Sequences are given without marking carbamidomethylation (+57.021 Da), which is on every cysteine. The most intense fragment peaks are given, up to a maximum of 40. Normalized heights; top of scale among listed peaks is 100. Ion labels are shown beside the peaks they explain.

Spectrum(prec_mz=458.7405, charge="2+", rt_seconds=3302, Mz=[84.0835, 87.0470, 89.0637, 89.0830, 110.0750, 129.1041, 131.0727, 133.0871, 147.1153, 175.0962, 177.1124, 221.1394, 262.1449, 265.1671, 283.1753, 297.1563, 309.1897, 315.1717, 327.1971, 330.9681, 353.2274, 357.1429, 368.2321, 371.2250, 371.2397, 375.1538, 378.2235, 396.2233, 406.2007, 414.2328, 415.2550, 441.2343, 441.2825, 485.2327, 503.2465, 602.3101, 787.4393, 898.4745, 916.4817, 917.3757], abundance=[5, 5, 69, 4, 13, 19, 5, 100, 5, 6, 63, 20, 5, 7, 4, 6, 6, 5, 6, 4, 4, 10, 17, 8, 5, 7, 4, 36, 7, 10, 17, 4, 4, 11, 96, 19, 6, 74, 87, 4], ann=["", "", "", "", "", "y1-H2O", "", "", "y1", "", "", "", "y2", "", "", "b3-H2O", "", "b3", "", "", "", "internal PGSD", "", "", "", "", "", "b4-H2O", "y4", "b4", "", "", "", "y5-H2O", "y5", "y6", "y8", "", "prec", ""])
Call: EGKVPGSDK (99%)
PTMs: none
Formula: C38H65N11O15
Mass error: +0.3 ppm
Cleavages seen: 6 of 8
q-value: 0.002
Source protein: DNA-binding protein HU (hup, O25506)
Measured neutral mass: 915.466 Da

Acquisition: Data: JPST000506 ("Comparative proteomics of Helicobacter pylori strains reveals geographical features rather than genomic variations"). The sample: organism: Helicobacter pylori. The sample was digested using trypsin.